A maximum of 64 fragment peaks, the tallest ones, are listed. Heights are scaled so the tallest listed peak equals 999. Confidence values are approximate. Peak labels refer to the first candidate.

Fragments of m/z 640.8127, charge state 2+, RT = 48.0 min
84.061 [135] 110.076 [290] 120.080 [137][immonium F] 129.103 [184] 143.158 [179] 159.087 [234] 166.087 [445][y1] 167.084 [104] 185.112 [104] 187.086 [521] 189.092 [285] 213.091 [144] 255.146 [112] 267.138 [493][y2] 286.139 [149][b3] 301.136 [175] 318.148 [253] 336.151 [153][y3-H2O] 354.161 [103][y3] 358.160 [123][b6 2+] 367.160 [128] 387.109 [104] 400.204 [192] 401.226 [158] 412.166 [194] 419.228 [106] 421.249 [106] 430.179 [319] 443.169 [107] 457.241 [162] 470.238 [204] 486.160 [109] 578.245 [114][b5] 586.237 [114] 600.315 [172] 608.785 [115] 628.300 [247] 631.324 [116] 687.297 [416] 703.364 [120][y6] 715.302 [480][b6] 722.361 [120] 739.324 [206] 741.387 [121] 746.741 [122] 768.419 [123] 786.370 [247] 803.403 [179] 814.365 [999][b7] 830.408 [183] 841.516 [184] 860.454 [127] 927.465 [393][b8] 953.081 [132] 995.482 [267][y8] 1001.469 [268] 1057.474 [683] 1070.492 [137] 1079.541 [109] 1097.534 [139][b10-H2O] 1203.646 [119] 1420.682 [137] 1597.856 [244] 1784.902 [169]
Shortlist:
  GEVEYHVISTF [0.99]
Modifications: none | Calculated monoisotopic mass: 1279.6085 Da | Mass error: +1.9 ppm | Intensity explained: 30% | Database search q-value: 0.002 | Protein match: Fatty acyl-CoA reductase 1 (FAR1, Q8WVX9) | Residues: 316-326 | Protein's organism: Homo sapiens | Stretches of unproven order: G1-V3, E4-Y5

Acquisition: This one is from Homo sapiens. Sample details: strain: LCL 721.220; material: B-lymphoblast cell line; genotype: HLA-B*44:05 with tapasin; extract: MHC class I immunoaffinity purified peptides, acid eluted; fraction: 1. These peptides were analyzed without prior protease digestion. Instrument | TripleTOF 5600.